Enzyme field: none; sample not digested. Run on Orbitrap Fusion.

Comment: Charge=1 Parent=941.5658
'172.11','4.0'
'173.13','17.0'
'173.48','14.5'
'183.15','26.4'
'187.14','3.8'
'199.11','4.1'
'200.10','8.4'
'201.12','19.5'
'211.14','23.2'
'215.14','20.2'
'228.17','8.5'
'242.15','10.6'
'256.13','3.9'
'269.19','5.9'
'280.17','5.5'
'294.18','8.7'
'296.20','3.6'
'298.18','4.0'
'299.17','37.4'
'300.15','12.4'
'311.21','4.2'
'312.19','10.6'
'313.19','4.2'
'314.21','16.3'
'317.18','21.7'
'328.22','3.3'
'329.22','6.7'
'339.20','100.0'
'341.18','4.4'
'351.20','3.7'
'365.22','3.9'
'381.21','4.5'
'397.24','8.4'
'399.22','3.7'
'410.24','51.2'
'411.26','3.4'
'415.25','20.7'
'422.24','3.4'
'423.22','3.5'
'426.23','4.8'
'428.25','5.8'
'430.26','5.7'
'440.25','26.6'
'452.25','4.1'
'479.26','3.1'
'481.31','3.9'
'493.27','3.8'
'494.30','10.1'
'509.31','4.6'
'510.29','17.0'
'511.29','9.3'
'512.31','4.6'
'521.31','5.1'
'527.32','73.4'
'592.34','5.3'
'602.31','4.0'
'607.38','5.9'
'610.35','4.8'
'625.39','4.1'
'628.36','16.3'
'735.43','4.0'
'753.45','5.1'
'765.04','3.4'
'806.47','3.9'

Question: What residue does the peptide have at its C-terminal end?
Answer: It is valine (V).

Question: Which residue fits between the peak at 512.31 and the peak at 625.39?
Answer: The peaks are 113.08 apart, matching leucine or isoleucine (L/I) with residue mass 113.08.

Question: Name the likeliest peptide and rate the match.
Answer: SLITPLQAV (confidence 0.99)

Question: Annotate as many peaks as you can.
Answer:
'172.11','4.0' [?]
'173.13','17.0' [a2]
'173.48','14.5' [?]
'183.15','26.4' [?]
'187.14','3.8' [?]
'199.11','4.1' [?]
'200.10','8.4' [?]
'201.12','19.5' [b2]
'211.14','23.2' [?]
'215.14','20.2' [?]
'228.17','8.5' [?]
'242.15','10.6' [?]
'256.13','3.9' [?]
'269.19','5.9' [?]
'280.17','5.5' [?]
'294.18','8.7' [int(ITP-H2O)]
'296.20','3.6' [?]
'298.18','4.0' [?]
'299.17','37.4' [y3-H2O]
'300.15','12.4' [?]
'311.21','4.2' [?]
'312.19','10.6' [int(ITP)]
'313.19','4.2' [int(LQA)]
'314.21','16.3' [b3]
'317.18','21.7' [y3]
'328.22','3.3' [int(LIT)]
'329.22','6.7' [?]
'339.20','100.0' [int(PLQ)]
'341.18','4.4' [?]
'351.20','3.7' [?]
'365.22','3.9' [?]
'381.21','4.5' [?]
'397.24','8.4' [b4-H2O]
'399.22','3.7' [?]
'410.24','51.2' [int(PLQA)]
'411.26','3.4' [?]
'415.25','20.7' [b4]
'422.24','3.4' [?]
'423.22','3.5' [?]
'426.23','4.8' [?]
'428.25','5.8' [?]
'430.26','5.7' [y4]
'440.25','26.6' [int(TPLQ)]
'452.25','4.1' [?]
'479.26','3.1' [?]
'481.31','3.9' [?]
'493.27','3.8' [?]
'494.30','10.1' [b5-H2O]
'509.31','4.6' [?]
'510.29','17.0' [y5-NH3]
'511.29','9.3' [y5-NH3 isotope]
'512.31','4.6' [b5]
'521.31','5.1' [?]
'527.32','73.4' [y5]
'592.34','5.3' [?]
'602.31','4.0' [?]
'607.38','5.9' [b6-H2O]
'610.35','4.8' [y6-H2O]
'625.39','4.1' [b6]
'628.36','16.3' [y6]
'735.43','4.0' [b7-H2O]
'753.45','5.1' [b7]
'765.04','3.4' [?]
'806.47','3.9' [b8-H2O]